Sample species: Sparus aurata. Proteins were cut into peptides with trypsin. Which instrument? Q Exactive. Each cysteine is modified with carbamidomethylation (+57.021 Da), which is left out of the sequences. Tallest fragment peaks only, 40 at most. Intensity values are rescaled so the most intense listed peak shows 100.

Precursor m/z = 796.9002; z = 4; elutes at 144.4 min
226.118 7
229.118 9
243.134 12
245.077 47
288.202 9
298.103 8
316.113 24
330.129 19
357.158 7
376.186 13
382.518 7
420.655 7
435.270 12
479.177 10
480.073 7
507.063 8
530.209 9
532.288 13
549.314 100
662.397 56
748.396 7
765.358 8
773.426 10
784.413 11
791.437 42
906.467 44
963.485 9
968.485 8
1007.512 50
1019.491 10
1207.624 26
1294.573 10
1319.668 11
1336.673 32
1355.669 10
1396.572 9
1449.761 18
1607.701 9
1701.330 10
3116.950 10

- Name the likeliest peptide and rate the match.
  * DVDEAYMNKVELEAKLESLTDEINFLR	99%

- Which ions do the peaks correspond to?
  {"y2 +LR": 288.202, "y3 +F": 435.270, "y4 +N": 549.314, "y5 +I": 662.397, "y6 +E": 791.437, "y7 +D": 906.467, "y8 +T": 1007.512, "y10 +SL": 1207.624, "y11 +E": 1336.673, "y12 +L": 1449.761, "b3 +DVD": 330.129, "b5 +EA": 530.209, "y4-NH3": 532.288, "y6-H2O": 773.426, "int. VE": 229.118, "int. EL": 243.134, "int. DE": 245.077, "int. DEA-H2O": 298.103, "int. DEA": 316.113, "int. DEAY": 479.177}

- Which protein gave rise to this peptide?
  Cytoskeletal type II keratin 8 (A0A1S6JYS2), residues 229 to 255 (not unique: other genes encoding it, 1).

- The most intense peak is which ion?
  It is y4 at m/z 549.314: the last 4 residues (NFLR), charge 1+.

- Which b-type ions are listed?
  b3 and b5.

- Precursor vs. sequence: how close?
  The computed m/z is 796.8984; the error is therefore +2.2 ppm.